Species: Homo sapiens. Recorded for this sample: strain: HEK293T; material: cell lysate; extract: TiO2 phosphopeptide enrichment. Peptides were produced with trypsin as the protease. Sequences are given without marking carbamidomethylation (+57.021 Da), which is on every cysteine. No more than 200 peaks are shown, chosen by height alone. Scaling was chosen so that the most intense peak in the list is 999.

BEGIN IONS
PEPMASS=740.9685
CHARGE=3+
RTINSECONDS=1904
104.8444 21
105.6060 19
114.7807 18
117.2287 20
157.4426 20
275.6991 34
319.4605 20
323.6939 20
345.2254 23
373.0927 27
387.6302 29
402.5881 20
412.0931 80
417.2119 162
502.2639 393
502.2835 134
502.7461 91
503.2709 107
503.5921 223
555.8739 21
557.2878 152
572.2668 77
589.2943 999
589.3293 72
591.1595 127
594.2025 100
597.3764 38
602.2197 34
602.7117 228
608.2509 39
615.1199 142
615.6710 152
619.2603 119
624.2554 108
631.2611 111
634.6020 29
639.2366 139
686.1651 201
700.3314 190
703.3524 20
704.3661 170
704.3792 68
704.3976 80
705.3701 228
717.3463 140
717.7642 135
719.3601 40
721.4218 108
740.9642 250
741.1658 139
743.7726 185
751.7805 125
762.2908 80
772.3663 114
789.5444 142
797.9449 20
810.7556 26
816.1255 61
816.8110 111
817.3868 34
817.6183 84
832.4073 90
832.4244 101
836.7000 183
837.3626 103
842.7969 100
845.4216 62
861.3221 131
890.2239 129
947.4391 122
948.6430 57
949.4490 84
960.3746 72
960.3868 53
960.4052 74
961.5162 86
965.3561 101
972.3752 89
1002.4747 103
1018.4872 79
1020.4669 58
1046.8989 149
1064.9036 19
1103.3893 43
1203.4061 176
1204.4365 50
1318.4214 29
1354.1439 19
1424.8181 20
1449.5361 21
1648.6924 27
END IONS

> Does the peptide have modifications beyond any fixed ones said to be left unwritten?
Yes. Mods: phosphorylation on Y10 and phosphorylation on Y11.

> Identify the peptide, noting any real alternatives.
KAEDLFQDAY(+79.97)Y(+79.97)QSPETR
Assignment confidence: 99%
Alternatives: none close

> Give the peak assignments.
y4 502.26; y4+i 503.27; b5 557.29; y5-17 572.27; y5 589.29; y8^2 602.22; b10^2 631.26; int. AY(+79.97)Y(+79.97)Q 686.17; y6-17 700.33; b6 704.37; y6 717.35; precursor^3 740.96; b11-18^2 743.77; b12^2 816.81; b7 832.42; b8 947.44; y7 960.39; b9 1018.49; y16^2 1046.90; y8 1203.41